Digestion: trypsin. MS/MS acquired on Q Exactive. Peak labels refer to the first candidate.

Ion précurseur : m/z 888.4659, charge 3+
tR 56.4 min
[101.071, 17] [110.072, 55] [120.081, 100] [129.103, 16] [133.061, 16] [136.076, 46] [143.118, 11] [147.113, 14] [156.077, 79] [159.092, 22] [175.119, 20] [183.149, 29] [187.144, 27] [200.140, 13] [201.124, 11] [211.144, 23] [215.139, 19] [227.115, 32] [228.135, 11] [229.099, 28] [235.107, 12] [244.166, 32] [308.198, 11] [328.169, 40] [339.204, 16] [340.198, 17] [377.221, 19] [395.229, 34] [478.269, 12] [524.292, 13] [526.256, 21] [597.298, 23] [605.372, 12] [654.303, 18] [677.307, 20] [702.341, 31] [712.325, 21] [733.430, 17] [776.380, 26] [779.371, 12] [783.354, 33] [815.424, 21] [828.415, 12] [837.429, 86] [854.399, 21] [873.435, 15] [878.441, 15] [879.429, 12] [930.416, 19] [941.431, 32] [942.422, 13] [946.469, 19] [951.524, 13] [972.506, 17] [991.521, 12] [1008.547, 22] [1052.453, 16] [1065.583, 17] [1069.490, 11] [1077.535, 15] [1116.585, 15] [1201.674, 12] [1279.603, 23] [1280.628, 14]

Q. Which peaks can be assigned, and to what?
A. 101.071: immonium Q | 110.072: immonium H | 136.076: immonium Y | 156.077: y1 | 159.092: immonium W | 183.149: internal-LP-CO | 187.144: a2 | 201.124: internal-LS | 211.144: internal-LP | 215.139: b2 | 227.115: y2 | 229.099: internal-PM | 308.198: internal-PPL | 328.169: internal-PMV | 339.204: internal-PIQ | 340.198: y3 | 395.229: internal-PPLS | 524.292: b5-H2O | 526.256: y5 | 597.298: y6 | 677.307: internal-PMVWY | 712.325: y7 | 776.380: internal-PMVWYV | 783.354: y8 | 828.415: y17-H2O++ | 837.429: y17++ | 854.399: y9 | 873.435: b7-H2O | 878.441: y18-NH3++ | 941.431: y10 | 972.506: b8-H2O | 1052.453: y11-NH3 | 1069.490: y11

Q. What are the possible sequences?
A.
  TLPMVWYVPPLSPIQSAADAGELAH: 90%

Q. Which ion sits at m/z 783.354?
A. That peak, m/z 783.354, is y8: the last 8 residues (ADAGELAH), charge 1+.

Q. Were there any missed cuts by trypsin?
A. There are none.

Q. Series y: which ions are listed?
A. y1, y2, y3, y5, y6, y7, y8, y9, y10, y11 and y17.

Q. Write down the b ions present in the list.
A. b2.